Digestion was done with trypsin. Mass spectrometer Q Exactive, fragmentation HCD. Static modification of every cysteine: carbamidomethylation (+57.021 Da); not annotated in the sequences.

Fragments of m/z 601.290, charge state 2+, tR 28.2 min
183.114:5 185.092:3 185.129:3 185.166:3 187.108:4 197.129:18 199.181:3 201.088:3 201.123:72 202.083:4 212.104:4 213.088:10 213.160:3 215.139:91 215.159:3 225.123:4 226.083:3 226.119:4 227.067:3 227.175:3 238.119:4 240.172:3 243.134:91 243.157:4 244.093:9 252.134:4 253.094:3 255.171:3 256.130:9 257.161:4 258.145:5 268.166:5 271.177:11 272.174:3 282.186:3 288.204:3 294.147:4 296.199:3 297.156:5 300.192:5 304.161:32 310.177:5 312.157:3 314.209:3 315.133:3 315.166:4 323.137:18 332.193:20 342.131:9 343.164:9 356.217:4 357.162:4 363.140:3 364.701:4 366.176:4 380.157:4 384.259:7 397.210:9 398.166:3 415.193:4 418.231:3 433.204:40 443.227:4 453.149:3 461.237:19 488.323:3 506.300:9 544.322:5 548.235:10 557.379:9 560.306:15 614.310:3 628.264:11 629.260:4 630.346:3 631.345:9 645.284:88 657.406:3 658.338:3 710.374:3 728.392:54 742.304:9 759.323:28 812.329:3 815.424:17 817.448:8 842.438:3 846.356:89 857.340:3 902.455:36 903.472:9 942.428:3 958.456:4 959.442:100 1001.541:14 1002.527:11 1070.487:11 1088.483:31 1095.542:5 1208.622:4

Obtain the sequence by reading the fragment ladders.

Precursor: m/z 601.290; charge: 2+; neutral mass: 1200.565 Da.

Reading from the C-terminal end, the y series starts at water plus a proton (19.018):
y2 304.161: +285.143 = a mass that would fit E + R, or V + W
y3 433.204: +129.043 = E
y4 548.235: +115.031 = D
y5 645.284: +97.049 = P
y6 759.323: +114.039 = N
y7 846.356: +87.033 = S
y8 959.442: +113.086 = L/I
y9 1088.483: +129.041 = E
From the final y ion to the whole peptide (MH+): 113.09 = L/I

Take a proton (1.007) as the start and read the b series from the N-terminus:
b2 243.134: +242.127 = a mass that would fit E + L/I, or K + N
b3 356.217: +113.083 = L/I

That gives LELSNPDE{285.143}; these steps do not settle the rest. Leu and Ile weigh the same, so both are written L.

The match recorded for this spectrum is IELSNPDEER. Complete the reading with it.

ER weighs 285.144, for the gap of 285.143.
Its calculated mass is 1200.562 Da, and the precursor gives 1200.565.

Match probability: 99%
Assigned peaks: [(183.114, "int LS-H2O"), (185.092, "int PD-CO"), (201.123, "int LS"), (202.083, "int SN"), (212.104, "int NP"), (213.088, "int PD"), (215.139, "a2"), (225.123, "b2-H2O"), (243.134, "b2"), (297.156, "int LSN-H2O"), (304.161, "y2"), (315.166, "int LSN"), (342.131, "int PDE"), (356.217, "b3"), (415.193, "y3-H2O"), (433.204, "y3"), (548.235, "y4"), (645.284, "y5"), (742.304, "y6-NH3"), (759.323, "y6"), (846.356, "y7"), (959.442, "y8"), (1088.483, "y9")]